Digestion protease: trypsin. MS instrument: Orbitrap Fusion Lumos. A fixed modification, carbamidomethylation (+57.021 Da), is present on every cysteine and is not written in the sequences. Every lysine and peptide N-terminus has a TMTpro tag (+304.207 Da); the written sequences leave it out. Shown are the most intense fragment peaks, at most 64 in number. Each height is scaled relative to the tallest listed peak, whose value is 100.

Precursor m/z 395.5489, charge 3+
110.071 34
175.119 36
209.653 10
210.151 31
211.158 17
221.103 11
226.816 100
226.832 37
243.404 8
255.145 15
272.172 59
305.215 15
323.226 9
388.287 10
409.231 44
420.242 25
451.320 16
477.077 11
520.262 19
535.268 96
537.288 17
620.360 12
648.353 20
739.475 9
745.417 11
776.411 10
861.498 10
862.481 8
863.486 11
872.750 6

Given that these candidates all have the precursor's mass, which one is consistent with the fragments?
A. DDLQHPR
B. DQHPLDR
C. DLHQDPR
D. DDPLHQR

A
Tally of matched b and y ions: 8 for A, 2 for B, 3 for C and 4 for D.

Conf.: 0.99
Identified fragments:
- 535.268: b2
- 272.172: y2
- 409.231: y3
- 175.119: y1
- 110.071: imm. H
- 420.242: b1
- 648.353: b3
- 520.262: y4-17
- 537.288: y4
- 305.215: whole tag
- 255.145: y2-17
- 620.360: a3
- 776.411: b4